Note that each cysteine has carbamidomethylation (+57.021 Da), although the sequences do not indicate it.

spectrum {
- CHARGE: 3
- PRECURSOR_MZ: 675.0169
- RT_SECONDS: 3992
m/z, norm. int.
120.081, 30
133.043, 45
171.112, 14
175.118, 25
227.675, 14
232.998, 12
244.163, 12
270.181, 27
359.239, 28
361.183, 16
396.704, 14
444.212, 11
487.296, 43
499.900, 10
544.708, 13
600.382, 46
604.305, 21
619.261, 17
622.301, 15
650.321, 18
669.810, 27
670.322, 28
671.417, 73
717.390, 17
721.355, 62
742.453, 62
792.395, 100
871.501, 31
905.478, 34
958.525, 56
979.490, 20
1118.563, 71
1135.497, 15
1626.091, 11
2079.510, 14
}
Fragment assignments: y1 (175.118); y3 (359.239); y4 (487.296); y5 (600.382); y6 (671.417); y7 (742.453); y8 (871.501); y9 (958.525); y10 (1118.563); b7 (650.321); b8 (721.355); b8++ (361.183); b9 (792.395); b9++ (396.704); b10 (905.478); imm(C(cam)) (133.043)
First choice: GHVGADLAALCSEAALQAIR - confident, 99%
PTMs: only the fixed ones
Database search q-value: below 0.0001
Taxon: Homo sapiens
Observed mass: 2022.029 Da
Termini: one end was not made by the enzyme

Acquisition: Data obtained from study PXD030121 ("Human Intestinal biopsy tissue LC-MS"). Biological source: Homo sapiens. Recorded for this sample: material: colon biopsy tissue; clinical group: severe ulcerative colitis; treatment: none (no infliximab history). Proteolytic enzyme: trypsin. The peptide ions were fragmented by HCD; the mass spectrometer was Orbitrap Exploris 480.